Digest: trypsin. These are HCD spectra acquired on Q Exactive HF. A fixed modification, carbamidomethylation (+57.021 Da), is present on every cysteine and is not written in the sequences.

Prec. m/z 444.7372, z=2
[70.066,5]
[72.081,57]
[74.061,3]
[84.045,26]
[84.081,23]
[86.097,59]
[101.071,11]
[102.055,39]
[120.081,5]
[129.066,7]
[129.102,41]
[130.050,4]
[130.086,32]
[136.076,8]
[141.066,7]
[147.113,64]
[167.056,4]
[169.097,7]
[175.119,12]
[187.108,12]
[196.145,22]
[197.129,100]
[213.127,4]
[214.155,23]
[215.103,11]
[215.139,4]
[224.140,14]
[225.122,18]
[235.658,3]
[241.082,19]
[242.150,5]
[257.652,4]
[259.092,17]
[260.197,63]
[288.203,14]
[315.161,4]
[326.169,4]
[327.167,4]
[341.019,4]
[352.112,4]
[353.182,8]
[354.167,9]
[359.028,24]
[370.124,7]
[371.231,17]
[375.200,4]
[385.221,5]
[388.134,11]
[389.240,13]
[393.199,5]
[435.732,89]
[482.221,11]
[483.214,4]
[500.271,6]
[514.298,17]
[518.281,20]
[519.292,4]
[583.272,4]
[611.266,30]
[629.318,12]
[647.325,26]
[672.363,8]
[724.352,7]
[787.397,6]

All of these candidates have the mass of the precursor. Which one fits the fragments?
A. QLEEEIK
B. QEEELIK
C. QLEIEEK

It is A, QLEEEIK.

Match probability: 0.90
Could also be: QIEEEIK - 0.10
Matched peaks for the leading candidate: 147.113 = y1; 260.197 = y2; 389.240 = y3; 518.281 = y4; 647.325 = y5; 242.150 = b2; 129.102 = y1-H2O; 130.086 = y1-NH3; 371.231 = y3-H2O; 500.271 = y4-H2O; 629.318 = y5-H2O; 315.161 = y5-H2O^2+; 224.140 = b2-H2O; 225.122 = b2-NH3; 353.182 = b3-H2O; 354.167 = b3-NH3; 482.221 = b4-H2O; 611.266 = b5-H2O; 724.352 = b6-H2O; 101.071 = a1; 214.155 = a2; 435.732 = parent-H2O^2+; 241.082 = EE-H2O internal; 259.092 = EE internal; 370.124 = EEE-H2O internal; 388.134 = EEE internal; 84.045 = E-H2O immonium; 84.081 = K-NH3 immonium; 86.097 = L/I immonium; 102.055 = E immonium